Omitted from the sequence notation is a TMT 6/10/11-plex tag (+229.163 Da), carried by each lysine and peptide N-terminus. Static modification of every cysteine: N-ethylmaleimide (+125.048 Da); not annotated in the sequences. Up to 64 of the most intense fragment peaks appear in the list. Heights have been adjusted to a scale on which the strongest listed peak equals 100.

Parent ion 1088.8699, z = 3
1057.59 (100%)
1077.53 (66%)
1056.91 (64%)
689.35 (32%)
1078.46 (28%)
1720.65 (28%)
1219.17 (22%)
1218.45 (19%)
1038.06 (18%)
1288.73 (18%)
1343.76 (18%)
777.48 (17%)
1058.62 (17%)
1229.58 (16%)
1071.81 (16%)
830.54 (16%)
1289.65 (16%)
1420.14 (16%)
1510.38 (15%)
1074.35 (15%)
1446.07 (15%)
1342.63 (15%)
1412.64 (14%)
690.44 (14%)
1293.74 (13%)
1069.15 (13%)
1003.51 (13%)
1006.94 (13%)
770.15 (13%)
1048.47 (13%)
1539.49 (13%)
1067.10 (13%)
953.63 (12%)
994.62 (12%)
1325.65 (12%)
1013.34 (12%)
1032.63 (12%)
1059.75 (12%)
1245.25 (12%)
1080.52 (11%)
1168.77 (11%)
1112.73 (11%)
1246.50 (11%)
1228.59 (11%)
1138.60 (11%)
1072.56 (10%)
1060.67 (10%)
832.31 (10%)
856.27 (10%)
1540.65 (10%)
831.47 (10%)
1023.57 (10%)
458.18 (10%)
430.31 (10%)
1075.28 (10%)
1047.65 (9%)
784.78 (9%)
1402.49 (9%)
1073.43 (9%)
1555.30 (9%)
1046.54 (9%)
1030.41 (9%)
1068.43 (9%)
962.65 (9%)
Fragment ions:
689.35	y4
1293.74	y10
1228.59	b9
1342.63	b10
1030.41	b17(2+)
1325.65	b10-NH3
1288.73	b22(2+) or y22-H2O(2+)
690.44	y4+i
Suggested sequence: LQAELEEGENPVSAFQSDGTDEPESK
How sure: 60%
Other possibilities: -

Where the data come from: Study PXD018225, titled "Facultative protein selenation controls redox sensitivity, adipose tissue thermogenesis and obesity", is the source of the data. Source organism: Mus musculus. Protease: trypsin. The fragmentation method was CID, and the measurements were made on LTQ Orbitrap Velos. Low-resolution MS/MS; allow 0.5 m/z on fragment masses.